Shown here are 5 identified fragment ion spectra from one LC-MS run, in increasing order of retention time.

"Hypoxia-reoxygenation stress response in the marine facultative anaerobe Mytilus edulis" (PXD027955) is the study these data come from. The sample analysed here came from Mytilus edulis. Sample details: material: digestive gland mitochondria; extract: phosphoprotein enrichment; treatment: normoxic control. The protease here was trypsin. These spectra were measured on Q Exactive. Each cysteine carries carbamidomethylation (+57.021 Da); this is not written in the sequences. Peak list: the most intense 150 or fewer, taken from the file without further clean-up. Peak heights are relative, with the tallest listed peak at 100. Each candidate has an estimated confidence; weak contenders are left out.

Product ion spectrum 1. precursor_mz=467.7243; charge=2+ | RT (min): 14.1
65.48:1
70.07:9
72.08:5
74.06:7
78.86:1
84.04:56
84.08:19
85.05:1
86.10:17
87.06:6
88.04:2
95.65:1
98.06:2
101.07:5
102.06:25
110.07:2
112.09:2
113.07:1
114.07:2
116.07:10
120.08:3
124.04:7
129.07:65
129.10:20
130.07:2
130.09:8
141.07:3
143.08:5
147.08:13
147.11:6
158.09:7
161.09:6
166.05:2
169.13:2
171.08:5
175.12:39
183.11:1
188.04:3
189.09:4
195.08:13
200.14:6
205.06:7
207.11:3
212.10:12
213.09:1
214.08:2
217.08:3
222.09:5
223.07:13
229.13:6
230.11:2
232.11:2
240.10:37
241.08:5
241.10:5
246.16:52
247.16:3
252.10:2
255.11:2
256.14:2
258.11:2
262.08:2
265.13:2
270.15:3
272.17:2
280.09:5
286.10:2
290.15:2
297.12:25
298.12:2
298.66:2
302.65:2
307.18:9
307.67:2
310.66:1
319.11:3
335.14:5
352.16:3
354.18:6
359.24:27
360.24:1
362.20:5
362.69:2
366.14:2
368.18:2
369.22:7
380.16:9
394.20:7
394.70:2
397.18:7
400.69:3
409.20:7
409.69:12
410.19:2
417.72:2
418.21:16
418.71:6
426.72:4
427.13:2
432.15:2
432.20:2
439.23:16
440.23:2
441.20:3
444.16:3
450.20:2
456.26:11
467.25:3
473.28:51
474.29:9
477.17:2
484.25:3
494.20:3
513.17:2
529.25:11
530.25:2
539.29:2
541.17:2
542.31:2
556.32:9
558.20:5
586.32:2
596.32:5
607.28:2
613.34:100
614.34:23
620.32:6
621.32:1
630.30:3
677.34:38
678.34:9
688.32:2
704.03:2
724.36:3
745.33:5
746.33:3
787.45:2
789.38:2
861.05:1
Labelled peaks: y1 +R at 175.12, y2 +A at 246.16, y3 +L at 359.24, y4 +N at 473.28, y5 +M[Oxidation] at 620.32, y5++ at 310.66, y6 +G at 677.34, b2 +EQ at 258.11, y1-NH3 at 158.09, y2-NH3 at 229.13, y4-NH3 at 456.26, y5-CH4SO at 556.32, y6-CH4SO at 613.34, b2-H2O at 240.10, b2-NH3 at 241.08, b3-H2O at 297.12, b4-H2O at 444.16, b5-H2O at 558.20, a1 at 102.06, a2 at 230.11, int. GM[Oxidation]N at 319.11, E-H2O immonium at 84.04, L/I immonium at 86.10, N immonium at 87.06, Q immonium at 101.07, R-NH3 immonium at 112.09, E-H2O immonium isotope at 85.05, b2-H2O isotope at 241.10, y2 isotope at 247.16, b3-H2O isotope at 298.12, y3 isotope at 360.24, y4 isotope at 474.29, y6-CH4SO isotope at 614.34, y5 isotope at 621.32, y6 isotope at 678.34
Rank 1: EQGM[Oxidation]NLAR
Confidence: 0.99
Modifications: oxidation on M4; Share of listed intensity explained: 53%; Precursor neutral mass: 933.434 Da

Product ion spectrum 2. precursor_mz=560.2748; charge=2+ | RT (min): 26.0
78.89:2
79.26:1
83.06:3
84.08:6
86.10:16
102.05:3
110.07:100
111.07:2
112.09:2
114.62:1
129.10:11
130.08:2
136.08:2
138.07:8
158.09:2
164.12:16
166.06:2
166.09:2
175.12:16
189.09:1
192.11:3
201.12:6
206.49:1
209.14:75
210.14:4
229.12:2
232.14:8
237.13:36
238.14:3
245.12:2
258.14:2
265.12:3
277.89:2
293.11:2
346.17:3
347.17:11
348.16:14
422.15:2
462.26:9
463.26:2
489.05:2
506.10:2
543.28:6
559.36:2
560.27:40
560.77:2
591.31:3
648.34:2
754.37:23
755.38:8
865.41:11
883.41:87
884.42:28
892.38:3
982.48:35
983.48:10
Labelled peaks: y1 +R at 175.12, y4 +VTS at 462.26, y5 +E at 591.31, y6 +Y at 754.37, y7 +E at 883.41, y8 +V at 982.48, b2 +HV at 237.13, y1-NH3 at 158.09, y2-NH3 at 245.12, y3-NH3 at 346.17, y7-H2O at 865.41, b3-H2O at 348.16, a2 at 209.14, int. TS at 189.09, int. VT at 201.12, int. VE at 229.12, int. EY-CO at 265.12, int. EY at 293.11, int. EYE at 422.15, E immonium at 102.05, H immonium at 110.07, R-NH3 immonium at 112.09, Y immonium at 136.08, H immonium isotope at 111.07, a2 isotope at 210.14, b2 isotope at 238.14, y6 isotope at 755.38, y7 isotope at 884.42, y8 isotope at 983.48
Rank 1: HVEYEVTSR
Confidence: 0.99
Modifications: none; Share of listed intensity explained: 76%; Precursor neutral mass: 1118.535 Da

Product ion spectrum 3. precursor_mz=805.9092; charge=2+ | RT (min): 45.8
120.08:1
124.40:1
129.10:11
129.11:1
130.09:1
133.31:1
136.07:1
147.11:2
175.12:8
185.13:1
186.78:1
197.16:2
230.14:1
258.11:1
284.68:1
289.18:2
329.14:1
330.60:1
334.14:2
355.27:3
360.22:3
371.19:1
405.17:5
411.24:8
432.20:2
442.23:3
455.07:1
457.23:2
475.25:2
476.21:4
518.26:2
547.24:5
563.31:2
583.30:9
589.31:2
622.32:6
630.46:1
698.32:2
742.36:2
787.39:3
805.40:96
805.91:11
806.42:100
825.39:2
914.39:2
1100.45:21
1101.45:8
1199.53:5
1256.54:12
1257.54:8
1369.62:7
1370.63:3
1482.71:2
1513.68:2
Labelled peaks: y1 +R at 175.12, y3 +VH at 411.24, y5 +GD at 583.30, y6 +D at 698.32, y8 +TD at 914.39, y10 +GE at 1100.45, y11 +V at 1199.53, y12 +G at 1256.54, y13 +L at 1369.62, y14 +L at 1482.71, b3 +KLL at 355.27, precursor++ at 805.91, y10 isotope at 1101.45, y12 isotope at 1257.54, y13 isotope at 1370.63
Rank 1: KLLGVGETDDGDVHR
Confidence: 0.99
Modifications: none; Share of listed intensity explained: 28%; Precursor neutral mass: 1609.804 Da

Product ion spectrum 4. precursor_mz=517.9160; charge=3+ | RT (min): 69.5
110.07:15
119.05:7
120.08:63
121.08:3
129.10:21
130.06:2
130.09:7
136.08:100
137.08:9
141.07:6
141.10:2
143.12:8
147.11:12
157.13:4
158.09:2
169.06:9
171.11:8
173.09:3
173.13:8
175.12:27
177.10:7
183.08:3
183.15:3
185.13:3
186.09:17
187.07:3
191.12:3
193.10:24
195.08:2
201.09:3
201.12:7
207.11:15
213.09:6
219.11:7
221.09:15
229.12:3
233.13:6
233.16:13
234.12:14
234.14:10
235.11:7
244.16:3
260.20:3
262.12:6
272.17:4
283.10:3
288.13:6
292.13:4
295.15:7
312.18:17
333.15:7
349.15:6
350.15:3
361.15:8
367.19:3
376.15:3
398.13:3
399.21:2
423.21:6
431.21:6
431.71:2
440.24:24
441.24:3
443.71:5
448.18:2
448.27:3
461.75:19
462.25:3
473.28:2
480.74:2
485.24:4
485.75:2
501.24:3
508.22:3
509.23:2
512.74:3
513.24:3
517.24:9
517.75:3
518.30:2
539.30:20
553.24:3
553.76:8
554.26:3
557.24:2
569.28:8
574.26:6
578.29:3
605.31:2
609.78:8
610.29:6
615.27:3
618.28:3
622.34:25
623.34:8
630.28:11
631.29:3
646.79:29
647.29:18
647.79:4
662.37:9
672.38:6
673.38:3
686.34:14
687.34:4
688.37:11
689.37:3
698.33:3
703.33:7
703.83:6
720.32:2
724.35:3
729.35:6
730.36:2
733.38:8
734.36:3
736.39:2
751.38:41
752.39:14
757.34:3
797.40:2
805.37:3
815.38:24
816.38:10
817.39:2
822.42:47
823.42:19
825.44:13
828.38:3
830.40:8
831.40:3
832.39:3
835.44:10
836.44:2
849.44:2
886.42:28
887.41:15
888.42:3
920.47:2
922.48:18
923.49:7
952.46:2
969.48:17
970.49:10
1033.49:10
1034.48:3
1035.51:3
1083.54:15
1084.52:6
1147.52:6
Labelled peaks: y1 +R at 175.12, y2 +H at 312.18, y3 +Q at 440.24, y4 +V at 539.30, y5 +M[Oxidation] at 686.34, y6 +E at 815.38, y7 +A at 886.42, y7++ at 443.71, y8 +F at 1033.49, y9 +N at 1147.52, y9++ at 574.26, y10++ +A at 609.78, b2 +LG at 171.11, y1-NH3 at 158.09, y2-NH3 at 295.15, y3-NH3 at 423.21, y5-CH4SO at 622.34, y6-CH4SO at 751.38, y7-CH4SO at 822.42, y8-CH4SO at 969.48, b5-H2O at 501.24, b7-NH3 at 720.32, a2 at 143.12, int. GYA at 292.13, int. ANF at 333.15, int. YAN at 349.15, int. EM[Oxidation]V at 376.15, H immonium at 110.07, F immonium at 120.08, Y immonium at 136.08, F immonium isotope at 121.08, Y immonium isotope at 137.08, int. YAN isotope at 350.15, y3 isotope at 441.24, y10++ isotope at 610.29, y5-CH4SO isotope at 623.34, y5 isotope at 687.34, y6-CH4SO isotope at 752.39, y6 isotope at 816.38, y6 2nd isotope at 817.39, y7-CH4SO isotope at 823.42, y8-CH4SO isotope at 970.49
Rank 1: LGYANFAEM[Oxidation]VQHR
Confidence: 0.99
Modifications: oxidation on M9; Share of listed intensity explained: 49%; Precursor neutral mass: 1550.726 Da

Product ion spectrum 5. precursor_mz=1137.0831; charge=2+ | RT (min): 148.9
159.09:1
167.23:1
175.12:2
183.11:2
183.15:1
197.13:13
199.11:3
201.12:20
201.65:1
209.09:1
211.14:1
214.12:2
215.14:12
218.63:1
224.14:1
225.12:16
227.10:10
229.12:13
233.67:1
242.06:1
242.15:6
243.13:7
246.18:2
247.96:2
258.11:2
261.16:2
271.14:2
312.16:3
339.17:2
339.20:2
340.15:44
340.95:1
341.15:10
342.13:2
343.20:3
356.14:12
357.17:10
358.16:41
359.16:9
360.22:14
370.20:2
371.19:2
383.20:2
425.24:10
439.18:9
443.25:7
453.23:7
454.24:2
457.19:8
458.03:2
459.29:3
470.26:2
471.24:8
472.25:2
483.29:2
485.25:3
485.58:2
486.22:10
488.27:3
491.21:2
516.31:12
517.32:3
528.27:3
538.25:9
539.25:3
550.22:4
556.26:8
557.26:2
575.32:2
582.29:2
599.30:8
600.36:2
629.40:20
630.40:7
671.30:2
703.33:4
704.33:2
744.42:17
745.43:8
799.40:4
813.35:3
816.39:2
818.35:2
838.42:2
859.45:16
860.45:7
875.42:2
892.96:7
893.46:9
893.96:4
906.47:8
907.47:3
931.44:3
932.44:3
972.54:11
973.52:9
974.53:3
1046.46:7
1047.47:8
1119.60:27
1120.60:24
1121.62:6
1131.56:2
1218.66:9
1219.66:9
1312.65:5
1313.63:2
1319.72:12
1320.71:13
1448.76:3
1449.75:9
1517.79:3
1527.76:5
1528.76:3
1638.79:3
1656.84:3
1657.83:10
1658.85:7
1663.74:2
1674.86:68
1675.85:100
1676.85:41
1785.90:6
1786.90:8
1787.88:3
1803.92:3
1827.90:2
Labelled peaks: y2 +VK at 246.18, y3 +N at 360.22, y4 +V at 459.29, y5 +G at 516.31, y6 +L at 629.40, y7 +D at 744.42, y8 +D at 859.45, y9 +L at 972.54, y10 +F at 1119.60, y11 +V at 1218.66, y12 +T at 1319.72, y13 +E at 1448.76, y15 +PE at 1674.86, b2 +EL at 243.13, b3 +D at 358.16, b4 +L at 471.24, b5 +Q at 599.30, y3-NH3 at 343.20, y15-H2O at 1656.84, y15-NH3 at 1657.83, y16-NH3 at 1785.90, y16-H2O++ at 892.96, b2-H2O at 225.12, b3-H2O at 340.15, b4-H2O at 453.23, a2 at 215.14, a4 at 443.25, int. TV-H2O at 183.11, int. PE-CO at 199.11, int. TV at 201.12, int. PE-H2O at 209.09, int. VN at 214.12, int. PE at 227.10, int. LD at 229.12, int. LQ at 242.15, int. FL at 261.16, int. GVN at 271.14, int. LQP at 339.20, int. PEE at 356.14, int. DLQ at 357.17, int. PEET at 457.19, int. LDLQ at 470.26, int. FLDD at 491.21, int. PEETV at 556.26, int. PEETVF at 703.33, b3-H2O isotope at 341.15, b3 isotope at 359.16, b4-H2O isotope at 454.24, b4 isotope at 472.25, y5 isotope at 517.32, int. PEETV isotope at 557.26, y6 isotope at 630.40, int. PEETVF isotope at 704.33, y7 isotope at 745.43, y8 isotope at 860.45, y16-H2O++ isotope at 893.46, y16-H2O++ 2nd isotope at 893.96, y10 isotope at 1120.60, y11 isotope at 1219.66, y12 isotope at 1320.71, y15-NH3 isotope at 1658.85, y15 isotope at 1675.85, y15 2nd isotope at 1676.85, y16-NH3 isotope at 1786.90
Rank 1: ELDLQPEETVFLDDLGVNVK
Confidence: 0.99
Modifications: none; Share of listed intensity explained: 78%; Precursor neutral mass: 2272.152 Da